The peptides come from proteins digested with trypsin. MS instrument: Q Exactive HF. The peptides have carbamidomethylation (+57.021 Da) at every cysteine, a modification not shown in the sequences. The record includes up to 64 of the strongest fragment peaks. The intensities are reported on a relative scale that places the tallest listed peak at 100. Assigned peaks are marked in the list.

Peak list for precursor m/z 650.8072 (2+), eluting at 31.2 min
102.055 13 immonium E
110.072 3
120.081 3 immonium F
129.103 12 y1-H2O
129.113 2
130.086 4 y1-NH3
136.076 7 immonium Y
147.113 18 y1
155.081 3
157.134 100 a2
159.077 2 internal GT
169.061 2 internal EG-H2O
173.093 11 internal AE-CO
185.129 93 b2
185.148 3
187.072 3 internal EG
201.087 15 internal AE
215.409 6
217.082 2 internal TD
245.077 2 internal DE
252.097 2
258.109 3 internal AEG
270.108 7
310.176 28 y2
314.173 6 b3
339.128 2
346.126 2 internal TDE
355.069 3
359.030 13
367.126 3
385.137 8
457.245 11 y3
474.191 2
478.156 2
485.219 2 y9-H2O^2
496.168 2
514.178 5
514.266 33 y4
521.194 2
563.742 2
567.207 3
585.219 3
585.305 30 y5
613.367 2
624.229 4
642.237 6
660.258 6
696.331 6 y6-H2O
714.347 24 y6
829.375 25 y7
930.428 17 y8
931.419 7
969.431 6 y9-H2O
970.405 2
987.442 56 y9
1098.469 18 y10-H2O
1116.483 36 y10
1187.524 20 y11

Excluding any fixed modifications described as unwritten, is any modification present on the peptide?
No, there is none to report.

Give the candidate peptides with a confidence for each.
LAEGTDEAGFYK
Conf.: 0.99